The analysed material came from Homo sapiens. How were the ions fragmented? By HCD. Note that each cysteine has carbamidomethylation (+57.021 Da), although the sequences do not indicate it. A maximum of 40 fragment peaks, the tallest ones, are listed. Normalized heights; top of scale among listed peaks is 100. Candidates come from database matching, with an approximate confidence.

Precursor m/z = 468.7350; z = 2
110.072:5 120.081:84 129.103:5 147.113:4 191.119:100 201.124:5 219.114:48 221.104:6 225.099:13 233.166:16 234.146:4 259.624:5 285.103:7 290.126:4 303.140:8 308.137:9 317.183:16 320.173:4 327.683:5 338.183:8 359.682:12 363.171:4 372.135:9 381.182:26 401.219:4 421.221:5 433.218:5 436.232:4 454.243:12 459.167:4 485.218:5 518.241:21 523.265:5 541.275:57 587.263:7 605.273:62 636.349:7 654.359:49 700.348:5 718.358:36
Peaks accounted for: y1 +K 147.113, y2 +S 234.146, y3 +M[+15.9949] 381.182, y4 +H 518.241, y4 2+ 259.624, y5 +S 605.273, y5 2+ 303.140, y6 +I 718.358, y6 2+ 359.682, y7 2+ +F 433.218, b2 +AF 219.114, y1-H2O 129.103, y3-CH4SO 317.183, y3-H2O 363.171, y4-CH4SO 454.243, y5-CH4SO 541.275, y5-H2O 587.263, y6-CH4SO 654.359, y6-H2O 700.348, y6-CH4SO 2+ 327.683, b4-H2O 401.219, a2 191.119, int. IS 201.124, int. SH 225.099, int. HM[+15.9949] 285.103, int. ISH-H2O 320.173, int. ISH 338.183, int. SHM[+15.9949] 372.135, int. SHM[+15.9949]S 459.167, int. ISHM[+15.9949] 485.218, imm(H) 110.072, imm(F) 120.081
First choice: AFISHM[+15.9949]SK - confident, 99%
Mods: oxidation on M6
Theoretical neutral mass: 935.4535 Da
Explained intensity: 92%
Species: Homo sapiens